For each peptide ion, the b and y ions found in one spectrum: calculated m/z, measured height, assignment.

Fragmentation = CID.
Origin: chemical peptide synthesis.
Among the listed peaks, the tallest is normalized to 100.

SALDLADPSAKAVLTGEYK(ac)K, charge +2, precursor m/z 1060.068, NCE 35
317.218  2% y2 | 387.187  5% b4 |
480.282  6% y3 | 500.271  5% b5 |
571.309  5% b6 | 609.324  2% y4 |
620.333  1% b13++ | 625.361  1% y11++ |
666.346  9% y5 | 668.877  5% y12++ |
676.875  2% b14++ | 686.336  15% b7 |
717.404  24% y13++ | 727.398  1% b15++ |
755.909  2% b16++ | 767.393  12% y6 |
774.917  4% y14++ | 783.388  1% b8 |
810.436  3% y15++ | 820.430  2% b17++ |
866.978  27% y16++ | 870.420  3% b9 |
880.477  21% y7 | 901.962  2% b18++ |
924.491  7% y17++ | 941.457  6% b10 |
979.546  9% y8 | 981.033  6% y18++ |
987.015  4% b19++ | 1016.552  5% y19++ |
1050.583  22% y9 | 1069.552  2% b11 |
1140.589  4% b12 | 1178.678  9% y10 |
1239.658  11% b13 | 1249.715  3% y11 |
1336.747  4% y12 | 1352.742  6% b14 |
1433.800  100% y13 | 1453.790  3% b15 |
1510.811  1% b16 | 1548.827  11% y14 |
1619.864  7% y15 | 1639.854  5% b17 |
1732.948  1% y16 | 1802.917  3% b18

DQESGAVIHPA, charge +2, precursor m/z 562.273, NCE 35
187.108  16% y2 | 244.093  44% b2 |
324.167  67% y3 | 373.135  29% b3 |
437.251  51% y4 | 440.730  3% y9++ |
460.167  24% b4 | 469.222  5% b9++ |
504.759  9% y10++ | 517.189  10% b5 |
536.319  100% y5 | 588.226  39% b6 |
607.356  18% y6 | 664.378  57% y7 |
687.294  41% b7 | 751.410  81% y8 |
800.378  78% b8 | 880.452  80% y9 |
937.437  37% b9

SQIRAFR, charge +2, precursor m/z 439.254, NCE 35
175.119  58% y1 | 216.098  75% b2 |
275.166  6% y4++ | 322.187  19% y2 |
329.182  11% b3 | 331.708  25% y5++ |
393.224  56% y3 | 395.738  12% y6++ |
485.283  22% b4 | 549.326  5% y4 |
556.320  16% b5 | 662.410  8% y5 |
703.389  100% b6

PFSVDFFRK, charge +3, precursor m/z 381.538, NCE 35
147.113  1% y1 | 225.645  2% y3++ |
245.128  5% b2 | 299.179  100% y4++ |
303.214  3% y2 | 332.160  2% b3 |
356.692  4% y5++ | 406.227  2% y6++ |
431.229  2% b4 | 450.282  28% y3 |
498.751  3% b8++ | 523.277  30% y8++ |
546.256  22% b5 | 597.351  5% y4 |
712.378  4% y5

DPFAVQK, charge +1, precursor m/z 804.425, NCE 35
360.155  2% b3 | 374.240  2% y3 |
431.193  7% b4 | 445.277  4% y4 |
530.261  12% b5 | 592.345  5% y5 |
658.320  9% b6 | 689.398  100% y6

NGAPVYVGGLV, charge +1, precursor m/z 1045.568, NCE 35
439.230  3% b5 | 444.282  4% y5 |
602.293  15% b6 | 607.345  21% y6 |
701.362  32% b7 | 758.383  6% b8 |
803.466  100% y8 | 815.405  10% b9 |
874.503  9% y9 | 928.489  80% b10 |
931.525  4% y10

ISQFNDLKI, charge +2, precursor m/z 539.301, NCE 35
201.123  3% b2 | 260.197  30% y2 |
301.679  2% y5++ | 329.182  14% b3 |
373.281  6% y3 | 375.213  6% y6++ |
439.243  5% y7++ | 473.753  100% b8++ |
476.250  41% b4 | 482.759  24% y8++ |
488.308  14% y4 | 590.293  3% b5 |
602.351  15% y5 | 705.320  12% b6 |
749.419  26% y6 | 818.404  53% b7 |
946.499  73% b8 | 964.510  3% y8

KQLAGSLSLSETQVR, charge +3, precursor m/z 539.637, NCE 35
175.119  13% y1 | 274.187  42% y2 |
360.188  13% y6++ | 370.245  6% b3 |
393.229  13% b8++ | 402.246  29% y3 |
416.730  19% y7++ | 441.282  81% b4 |
449.771  35% b9++ | 460.246  13% y8++ |
493.287  35% b10++ | 503.294  77% y4 |
557.809  32% b11++ | 585.336  10% b6 |
608.333  35% b12++ | 632.336  52% y5 |
672.362  77% b13++ | 680.875  3% y13++ |
698.420  16% b7 | 719.368  100% y6 |
721.896  32% b14++ | 744.904  6% y14++ |
785.452  26% b8 | 832.452  10% y7 |
898.536  16% b9 | 919.484  3% y8 |
985.568  3% b10

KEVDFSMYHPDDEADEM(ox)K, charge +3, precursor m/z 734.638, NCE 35
258.145  4% b2 | 294.148  6% y2 |
357.213  6% b3 | 423.191  10% y3 |
472.240  10% b4 | 533.206  29% y9++ |
538.218  4% y4 | 569.255  40% b9++ |
601.735  8% y10++ | 609.255  12% y5 |
617.782  4% b10++ | 619.309  8% b5 |
675.295  19% b11++ | 683.267  10% y11++ |
706.341  19% b6 | 738.297  2% y6 |
748.787  4% y12++ | 792.303  15% y13++ |
797.330  10% b13++ | 832.849  4% b14++ |
837.381  8% b7 | 853.324  15% y7 |
865.837  44% y14++ | 890.362  44% b15++ |
923.351  25% y15++ | 954.883  40% b16++ |
968.351  12% y8 | 972.885  71% y16++ |
1000.444  27% b8 | 1028.401  29% b17++ |
1037.406  100% y17++ | 1065.404  65% y9 |
1137.503  23% b9 | 1202.463  4% y10